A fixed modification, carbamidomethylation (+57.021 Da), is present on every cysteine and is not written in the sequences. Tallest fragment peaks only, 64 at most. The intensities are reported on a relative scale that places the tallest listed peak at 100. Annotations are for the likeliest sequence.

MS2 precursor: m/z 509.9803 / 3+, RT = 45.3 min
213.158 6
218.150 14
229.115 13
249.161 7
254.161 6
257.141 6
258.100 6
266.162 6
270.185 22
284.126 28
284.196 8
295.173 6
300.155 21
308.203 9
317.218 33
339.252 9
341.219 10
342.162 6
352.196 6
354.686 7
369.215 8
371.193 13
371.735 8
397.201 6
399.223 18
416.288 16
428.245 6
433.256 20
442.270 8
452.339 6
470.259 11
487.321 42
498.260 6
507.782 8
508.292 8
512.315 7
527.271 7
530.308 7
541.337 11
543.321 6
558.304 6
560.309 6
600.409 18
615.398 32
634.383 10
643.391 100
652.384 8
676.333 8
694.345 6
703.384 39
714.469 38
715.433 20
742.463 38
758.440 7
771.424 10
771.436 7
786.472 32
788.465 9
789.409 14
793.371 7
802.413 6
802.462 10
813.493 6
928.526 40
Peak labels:
m/z 213.158: internal LV
m/z 218.150: y2+
m/z 249.161: a2+
m/z 254.161: internal RP
m/z 257.141: b4-NH3++
m/z 284.196: internal LVA
m/z 300.155: internal ADI
m/z 317.218: y3+
m/z 341.219: internal AVVA
m/z 371.193: internal ADIA
m/z 371.735: b6++
m/z 399.223: internal LVAD
m/z 416.288: y4+
m/z 433.256: b3+
m/z 487.321: y5+
m/z 530.308: b4+
m/z 600.409: y6+
m/z 615.398: a5+
m/z 643.391: b5+
m/z 714.469: a6+
m/z 715.433: y7+
m/z 742.463: b6+
m/z 786.472: y8+
m/z 813.493: b7+
m/z 928.526: b8+
Possible identities:
1. YLRPLVADIAVVAK (prob. 99%)
Formula: C72H122N18O18 | Calculated monoisotopic mass: 1526.9184 Da | Explained intensity: 60% | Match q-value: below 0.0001 | Measured neutral mass: 1526.919 Da | Residues whose order the peaks leave open: Y1-R3, A13-K14

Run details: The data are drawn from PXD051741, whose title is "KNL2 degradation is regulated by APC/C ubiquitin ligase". This sample is of Arabidopsis thaliana origin. For digestion, trypsin was used. MS used: maXis.